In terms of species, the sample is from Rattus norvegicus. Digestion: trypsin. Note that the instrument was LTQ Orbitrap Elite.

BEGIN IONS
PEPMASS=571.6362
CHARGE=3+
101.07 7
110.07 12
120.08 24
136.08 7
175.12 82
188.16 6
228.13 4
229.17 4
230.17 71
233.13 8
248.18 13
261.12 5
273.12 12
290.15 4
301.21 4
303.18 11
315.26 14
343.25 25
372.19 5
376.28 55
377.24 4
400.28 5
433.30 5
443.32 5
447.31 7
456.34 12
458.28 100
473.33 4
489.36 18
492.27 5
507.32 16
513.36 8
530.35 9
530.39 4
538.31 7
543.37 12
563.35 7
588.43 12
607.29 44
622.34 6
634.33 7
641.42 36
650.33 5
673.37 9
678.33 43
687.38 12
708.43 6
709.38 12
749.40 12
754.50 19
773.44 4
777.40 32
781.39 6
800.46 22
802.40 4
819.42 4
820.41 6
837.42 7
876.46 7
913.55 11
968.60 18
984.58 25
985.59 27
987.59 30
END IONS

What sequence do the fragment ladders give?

Converting the precursor at m/z 571.6362 (3+) to neutral mass gives 1711.887 Da.

y ions, from the C-terminus, starting at water plus a proton (19.018):
y1 376.28: +357.26 = K(+229.16)
y2 507.32: +131.04 = M
y3 622.34: +115.02 = D
y4 709.38: +87.04 = S
Between the last y ion and the whole peptide (MH+): 1003.51 = a stretch that the mass alone does not identify

In the b series, reading runs from the N-terminus and begins at a proton (1.007):
b1 377.24: +376.23 = F with the terminal +229.16
b2 492.27: +115.03 = D
b3 607.29: +115.02 = D
b4 678.33: +71.04 = A
b5 777.40: +99.07 = V
b6 876.46: +99.06 = V

Between the cleavages of b 876.46 and y 709.38, by the precursor mass: 128.06 = Q

The matched peptide is (+229.16)-FDDAVVQSDMK(+229.16), calculated mass 1711.886 Da.

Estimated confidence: 0.99
Peak identities:
ion	m/z
immonium Q	101.07
immonium F	120.08
cleaved tag	230.17
y1	376.28
b1	377.24
b2	492.27
y2	507.32
b3	607.29
y3	622.34
a4	650.33
b4	678.33
y4	709.38
a5	749.40
b5	777.40
y5-H2O	819.42
y5-NH3	820.41
b6	876.46